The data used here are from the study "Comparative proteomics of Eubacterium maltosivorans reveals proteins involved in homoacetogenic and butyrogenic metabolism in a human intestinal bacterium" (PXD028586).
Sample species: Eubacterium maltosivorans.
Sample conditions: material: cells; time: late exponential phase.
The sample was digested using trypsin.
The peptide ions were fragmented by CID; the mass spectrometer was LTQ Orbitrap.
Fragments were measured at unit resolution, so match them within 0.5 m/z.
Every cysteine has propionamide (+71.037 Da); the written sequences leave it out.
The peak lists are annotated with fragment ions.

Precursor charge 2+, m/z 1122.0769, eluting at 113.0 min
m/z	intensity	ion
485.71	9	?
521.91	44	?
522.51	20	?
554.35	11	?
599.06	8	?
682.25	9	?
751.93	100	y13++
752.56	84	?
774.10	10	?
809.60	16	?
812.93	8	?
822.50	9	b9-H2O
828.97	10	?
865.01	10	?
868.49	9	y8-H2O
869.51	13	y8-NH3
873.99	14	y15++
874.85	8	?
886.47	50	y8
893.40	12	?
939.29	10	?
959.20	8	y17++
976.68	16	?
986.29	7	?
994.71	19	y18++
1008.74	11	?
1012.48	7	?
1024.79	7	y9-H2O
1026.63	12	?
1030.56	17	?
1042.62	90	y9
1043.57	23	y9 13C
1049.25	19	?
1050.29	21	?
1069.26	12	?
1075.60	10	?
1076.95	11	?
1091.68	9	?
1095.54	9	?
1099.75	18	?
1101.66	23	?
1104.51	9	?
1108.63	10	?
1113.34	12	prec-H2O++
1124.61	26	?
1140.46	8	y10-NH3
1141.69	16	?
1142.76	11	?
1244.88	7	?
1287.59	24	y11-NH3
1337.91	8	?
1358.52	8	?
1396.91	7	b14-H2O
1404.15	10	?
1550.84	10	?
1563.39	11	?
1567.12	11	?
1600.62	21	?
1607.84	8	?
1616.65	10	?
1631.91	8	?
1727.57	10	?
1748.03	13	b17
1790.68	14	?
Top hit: ALAAGIEDVVFDRGGYIYTGR
Confidence: confident, 99%
Other candidates: none
Monoisotopic mass: 2242.1382 Da; Backbone bonds with an ion: 7 of 20; Source protein: Large ribosomal subunit protein uL18 (rplR, A0A4P9C8C1); Species: Eubacterium maltosivorans; Measured neutral mass: 2242.139 Da; Order not shown by the fragments: A1-A3, G5-I6, E7-D8, V9-D12, G14-I17, Y18-R21